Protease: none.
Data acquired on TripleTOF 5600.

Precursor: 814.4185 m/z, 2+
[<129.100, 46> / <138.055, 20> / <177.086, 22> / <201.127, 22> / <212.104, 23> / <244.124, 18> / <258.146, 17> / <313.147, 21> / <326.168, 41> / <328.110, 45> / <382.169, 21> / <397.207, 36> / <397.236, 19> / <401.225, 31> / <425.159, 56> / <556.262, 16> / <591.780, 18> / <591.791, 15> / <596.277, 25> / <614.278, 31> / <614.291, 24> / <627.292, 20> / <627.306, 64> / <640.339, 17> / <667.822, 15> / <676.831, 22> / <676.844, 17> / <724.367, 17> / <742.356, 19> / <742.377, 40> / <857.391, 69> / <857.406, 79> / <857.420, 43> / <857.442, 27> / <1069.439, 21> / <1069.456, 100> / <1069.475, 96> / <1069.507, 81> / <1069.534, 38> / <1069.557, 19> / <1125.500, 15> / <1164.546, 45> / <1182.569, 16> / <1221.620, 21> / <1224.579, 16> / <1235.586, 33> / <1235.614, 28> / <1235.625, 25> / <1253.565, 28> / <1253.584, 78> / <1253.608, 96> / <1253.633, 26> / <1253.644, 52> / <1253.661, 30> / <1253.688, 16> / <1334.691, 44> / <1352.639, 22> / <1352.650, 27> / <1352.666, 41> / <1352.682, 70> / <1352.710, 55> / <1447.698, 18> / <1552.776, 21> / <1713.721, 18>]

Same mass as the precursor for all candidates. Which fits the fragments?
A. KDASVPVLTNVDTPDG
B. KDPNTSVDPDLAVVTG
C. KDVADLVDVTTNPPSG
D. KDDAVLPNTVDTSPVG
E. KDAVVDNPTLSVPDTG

B, KDPNTSVDPDLAVVTG. Tally of matched b and y ions: 2 for A, 13 for B, 2 for C, 2 for D and 4 for E.

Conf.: 99%
Peak assignments:
y2: 177.086
b2: 244.124
y3-H2O: 258.146
internal PNT: 313.147
internal PDL: 326.168
internal DPD: 328.110
internal PDLA: 397.207
b5: 556.262
b11(2+): 591.780
internal PNTSVD: 614.278
b12(2+): 627.306
b13-H2O(2+): 667.822
b13(2+): 676.844
b7-H2O: 724.367
b7: 742.377
b8: 857.406
b10: 1069.475
b11-H2O: 1164.546
b11: 1182.569
b12-H2O: 1235.586
b12: 1253.608
b13-H2O: 1334.691
b13: 1352.666
b15: 1552.776